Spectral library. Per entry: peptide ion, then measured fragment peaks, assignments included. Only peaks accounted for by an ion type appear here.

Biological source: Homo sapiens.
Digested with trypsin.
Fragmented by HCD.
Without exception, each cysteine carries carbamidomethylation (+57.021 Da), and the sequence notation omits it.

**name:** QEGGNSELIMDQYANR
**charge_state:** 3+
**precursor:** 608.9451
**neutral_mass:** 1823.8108
Product m/z	norm. int.	ion
136.075	25	Imm-Y
175.119	23	y1
199.180	27	internal LI-CO
227.175	14	internal LI
244.092	7	internal DQ
247.074	7	internal MD
289.162	19	y2
360.197	26	y3
469.167	12	b5-NH3
523.264	31	y4
556.199	5	b6-NH3
634.292	18	y5-NH3
651.322	53	y5
684.257	18	b7-H2O
685.249	15	b7-NH3
702.268	41	b7
749.326	6	y6-NH3
766.348	76	y6
797.344	15	b8-H2O
798.333	32	b8-NH3
815.347	32	b8
880.368	7	y7-NH3
897.386	100	y7
928.433	11	b9
1010.466	25	y8
Probability correct: 0.99

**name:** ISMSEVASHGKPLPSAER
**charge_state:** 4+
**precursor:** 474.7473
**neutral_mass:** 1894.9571
Product m/z	norm. int.	ion
102.056	16	Imm-E
104.054	37	Imm-M
110.072	87	Imm-H
158.093	12	y1-NH3
173.129	40	a2
175.119	74	y1
201.124	38	b2
280.146	17	y5 2+
462.234	13	y4
522.274	11	y15 3+
546.305	13	y10 2+
559.286	56	y5
589.821	15	y11 2+
625.339	23	y12 2+
674.872	25	y13 2+
739.393	21	y14 2+
769.421	61	y7
782.909	100	y15 2+
954.540	19	y9
Probability correct: 0.99

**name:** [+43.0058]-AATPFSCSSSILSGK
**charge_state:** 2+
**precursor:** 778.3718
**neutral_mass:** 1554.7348
Product m/z	norm. int.	ion
115.050	19	b1
120.081	20	Imm-F
129.102	32	y1-H2O
130.086	7	y1-NH3
147.113	18	y1
186.087	60	b2
201.123	5	internal SI
204.135	7	y2
217.133	17	internal PF-CO
245.129	7	internal PF
259.139	19	a3
287.134	33	b3
291.166	20	y3
404.250	15	y4
626.303	6	y12-H2O 2+
635.310	100	y12 2+
676.824	5	y13-H2O 2+
677.322	6	y13-NH3 2+
685.833	8	y13 2+
938.461	6	y9
1025.491	34	y10
1172.560	15	y11
1269.615	93	y12
Probability correct: 0.99